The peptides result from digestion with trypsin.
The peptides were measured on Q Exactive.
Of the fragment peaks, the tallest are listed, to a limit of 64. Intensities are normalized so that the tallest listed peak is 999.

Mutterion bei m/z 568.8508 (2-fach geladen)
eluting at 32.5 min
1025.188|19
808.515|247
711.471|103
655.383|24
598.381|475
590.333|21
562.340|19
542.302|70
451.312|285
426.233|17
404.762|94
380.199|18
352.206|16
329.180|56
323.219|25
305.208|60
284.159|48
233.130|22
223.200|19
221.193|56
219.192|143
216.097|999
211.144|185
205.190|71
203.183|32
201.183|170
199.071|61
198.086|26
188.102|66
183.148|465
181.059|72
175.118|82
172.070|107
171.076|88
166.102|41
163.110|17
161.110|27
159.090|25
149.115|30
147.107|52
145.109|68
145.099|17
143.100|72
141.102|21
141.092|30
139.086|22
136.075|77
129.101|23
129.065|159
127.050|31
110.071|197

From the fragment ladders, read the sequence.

Precursor m/z 568.8508, charge 2+, neutral mass 1135.687 Da.

In the y series, reading runs from the C-terminus and begins at water plus a proton (19.018):
y1 451.312: +432.294 = K(+304.21)
y2 598.381: +147.069 = F
y3 711.471: +113.090 = L/I
y4 808.515: +97.044 = P
Gap from the last y ion to MH+: 328.18 = an unread stretch

b ions: N-terminus first, starting mass one proton (1.007):
b2 216.097: +215.090 = a gap (could be N + T, or Q + S, in either order)
b3 329.180: +113.083 = L/I
b4 426.233: +97.053 = P
Whole peptide (MH+, less water) minus the last b ion: 692.45 = an unread stretch

So far the sequence reads <215.090>LPLFK(+304.21), with masses in place of the unread parts. L = Leu or Ile.

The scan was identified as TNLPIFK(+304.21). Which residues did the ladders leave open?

- TN: calculated 215.091, observed 215.090
Total: 1135.691 Da calculated, 1135.687 Da from the precursor.

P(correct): 0.98
Identified fragments: 451.312 [y(1)]; 598.381 [y(2)]; 711.471 [y(3)]; 808.515 [y(4)]; 404.762 [y(4)(2+)]; 216.097 [b(2)]; 329.180 [b(3)]; 426.233 [b(4)]; 198.086 [b(2)-18]; 199.071 [b(2)-17]; 188.102 [a(2)]; 183.148 [int(LP-28)]; 211.144 [int(LP)]; 305.208 [intact tag]